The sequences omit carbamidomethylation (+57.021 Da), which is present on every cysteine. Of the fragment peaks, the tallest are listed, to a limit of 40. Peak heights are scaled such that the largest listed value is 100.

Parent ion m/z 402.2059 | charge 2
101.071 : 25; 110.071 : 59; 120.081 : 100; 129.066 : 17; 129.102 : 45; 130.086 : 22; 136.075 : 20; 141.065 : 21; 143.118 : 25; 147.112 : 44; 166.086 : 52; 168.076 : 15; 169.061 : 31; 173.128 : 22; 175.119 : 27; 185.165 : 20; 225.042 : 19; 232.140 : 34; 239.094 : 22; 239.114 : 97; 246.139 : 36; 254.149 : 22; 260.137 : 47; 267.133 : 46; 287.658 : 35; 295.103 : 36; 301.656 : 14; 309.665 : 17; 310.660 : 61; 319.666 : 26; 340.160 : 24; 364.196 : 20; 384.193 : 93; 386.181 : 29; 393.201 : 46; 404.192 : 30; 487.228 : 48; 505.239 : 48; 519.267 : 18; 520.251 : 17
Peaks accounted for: y1 = 166.086, y2 = 267.133, y3 = 404.192, y4 = 505.239, y5 2+ = 309.665, b6 2+ = 319.666, y3-H2O = 386.181, y4-H2O = 487.228, b2-H2O = 168.076, b2-NH3 = 169.061, b5-H2O = 519.267, b5-NH3 = 520.251, b5-H2O 2+ = 260.137, b6-H2O 2+ = 310.660, a1 = 101.071, precursor-H2O 2+ = 393.201, internal TH = 239.114, internal THT = 340.160, imm. H = 110.071, imm. F = 120.081
Rank 1: QGLTHTF (prob. 99%)
Modifications: none; Share of listed intensity explained: 59%; Backbone bonds with an ion: 5 of 6; Observed mass: 802.397 Da

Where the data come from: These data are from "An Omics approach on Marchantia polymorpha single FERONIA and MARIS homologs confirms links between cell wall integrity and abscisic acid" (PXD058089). This one is from Marchantia polymorpha. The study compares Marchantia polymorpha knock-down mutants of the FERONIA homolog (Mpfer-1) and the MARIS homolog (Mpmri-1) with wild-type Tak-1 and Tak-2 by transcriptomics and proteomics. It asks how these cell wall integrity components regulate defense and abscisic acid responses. The proteins were cleaved with trypsin. MS instrument: Q Exactive Plus | fragmentation: HCD.